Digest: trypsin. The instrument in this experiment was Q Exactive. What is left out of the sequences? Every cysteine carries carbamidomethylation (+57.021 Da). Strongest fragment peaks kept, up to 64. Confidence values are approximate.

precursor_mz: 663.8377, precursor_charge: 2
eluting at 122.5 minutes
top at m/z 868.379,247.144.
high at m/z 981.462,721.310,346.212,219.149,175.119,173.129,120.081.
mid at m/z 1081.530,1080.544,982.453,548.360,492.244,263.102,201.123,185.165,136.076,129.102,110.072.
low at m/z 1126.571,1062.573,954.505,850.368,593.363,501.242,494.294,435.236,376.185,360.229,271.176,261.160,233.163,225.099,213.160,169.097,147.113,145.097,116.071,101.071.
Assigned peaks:
175.119  y(1) +R
492.244  y(4) +TSE
721.310  y(7) +GGD
868.379  y(8) +F
981.462  y(9) +I
247.144  b(2) +VF
346.212  b(3) +V
850.368  y(8)-H2O
219.149  a(2)
185.165  internal VI-CO
213.160  internal VI
233.163  internal IF-CO
261.160  internal IF
360.229  internal FVI
120.081  imm(F)
Candidate peptides:
#1 VFVIFGGDTSER	secure, 99%
Modifications: none; Elemental formula: C60H91N15O19; Mass error: -0.5 ppm; Intensity explained: 63%; Bond coverage: 6 of 11; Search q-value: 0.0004; Neutral mass: 1325.661 Da